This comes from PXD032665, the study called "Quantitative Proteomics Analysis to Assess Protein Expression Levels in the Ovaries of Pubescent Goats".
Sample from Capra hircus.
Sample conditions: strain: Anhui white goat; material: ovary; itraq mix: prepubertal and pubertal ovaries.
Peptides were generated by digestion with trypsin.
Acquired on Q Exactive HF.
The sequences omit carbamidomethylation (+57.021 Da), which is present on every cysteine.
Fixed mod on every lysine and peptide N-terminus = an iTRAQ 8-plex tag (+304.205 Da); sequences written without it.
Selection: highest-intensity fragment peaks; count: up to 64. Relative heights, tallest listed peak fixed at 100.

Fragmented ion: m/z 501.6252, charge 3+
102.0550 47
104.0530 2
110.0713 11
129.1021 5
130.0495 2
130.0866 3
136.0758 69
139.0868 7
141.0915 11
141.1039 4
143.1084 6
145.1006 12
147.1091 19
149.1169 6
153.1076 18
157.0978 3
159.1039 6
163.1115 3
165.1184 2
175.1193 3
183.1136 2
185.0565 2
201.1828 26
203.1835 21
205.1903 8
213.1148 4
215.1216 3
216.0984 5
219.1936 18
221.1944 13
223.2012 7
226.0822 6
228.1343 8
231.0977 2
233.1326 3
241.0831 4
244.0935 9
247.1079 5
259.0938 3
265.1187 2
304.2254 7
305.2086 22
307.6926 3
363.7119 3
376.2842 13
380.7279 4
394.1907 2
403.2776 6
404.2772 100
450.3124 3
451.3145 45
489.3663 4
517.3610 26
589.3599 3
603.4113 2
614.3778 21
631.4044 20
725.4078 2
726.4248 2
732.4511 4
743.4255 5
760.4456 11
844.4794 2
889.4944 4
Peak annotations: 102.0550 (imm. E), 136.0758 (imm. Y), 216.0984 (internal NE-CO), 226.0822 (internal NE-H2O), 228.1343 (internal IN), 244.0935 (internal NE), 305.2086 (whole tag), 307.6926 (y2^2+), 376.2842 (a1), 404.2772 (b1), 451.3145 (y1), 489.3663 (a2), 517.3610 (b2), 603.4113 (a3), 614.3778 (y2), 631.4044 (b3), 725.4078 (y3-H2O), 732.4511 (a4), 743.4255 (y3), 760.4456 (b4), 889.4944 (b5)
Sequences that fit: {"VINEEYK": "high, 99%"}
PTMs: only the fixed ones
Molecular formula: C54[13C]14H111N15[15N]2O20
Monoisotopic mass: 1501.8602 Da
Intensity explained: 60%
Cleavages seen: 6 of 6
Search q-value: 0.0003
Observed mass: 1501.854 Da
Order not shown by the fragments: none